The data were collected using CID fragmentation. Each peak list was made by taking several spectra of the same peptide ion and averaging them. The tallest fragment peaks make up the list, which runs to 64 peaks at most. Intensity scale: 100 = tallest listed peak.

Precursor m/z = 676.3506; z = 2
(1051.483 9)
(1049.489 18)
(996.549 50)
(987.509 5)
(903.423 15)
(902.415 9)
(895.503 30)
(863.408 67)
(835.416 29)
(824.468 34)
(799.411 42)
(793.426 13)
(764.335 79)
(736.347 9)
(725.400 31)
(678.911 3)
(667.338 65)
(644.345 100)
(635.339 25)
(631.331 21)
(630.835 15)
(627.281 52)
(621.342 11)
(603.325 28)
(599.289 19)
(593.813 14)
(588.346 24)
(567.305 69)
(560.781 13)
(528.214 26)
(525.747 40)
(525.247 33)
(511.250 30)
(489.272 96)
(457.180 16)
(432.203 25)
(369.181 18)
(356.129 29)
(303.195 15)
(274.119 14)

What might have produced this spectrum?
{"M(+15.99)AHTAVHVWVGK": "secure"}

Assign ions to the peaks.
[(303.195, "y3"), (356.129, "b3"), (432.203, "b8++"), (457.180, "b4"), (489.272, "y4"), (525.247, "b9++"), (525.747, "b9++ isotope"), (528.214, "b5"), (567.305, "y10++"), (588.346, "y5"), (593.813, "y11-H2O++"), (599.289, "a6"), (627.281, "b6"), (644.345, "parent-CH4SO++"), (667.338, "parent-H2O++"), (725.400, "y6"), (736.347, "a7"), (764.335, "b7"), (799.411, "b8-CH4SO"), (824.468, "y7"), (835.416, "a8"), (863.408, "b8"), (895.503, "y8"), (996.549, "y9"), (1049.489, "b9")]

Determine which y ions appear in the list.
y3, y4, y5, y6, y7, y8, y9 and y10.

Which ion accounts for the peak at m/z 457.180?
The identity of the m/z 457.180 peak is b4: the first 4 residues (MAHT), charge 1+.

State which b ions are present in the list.
b3, b4, b5, b6, b7, b8 and b9.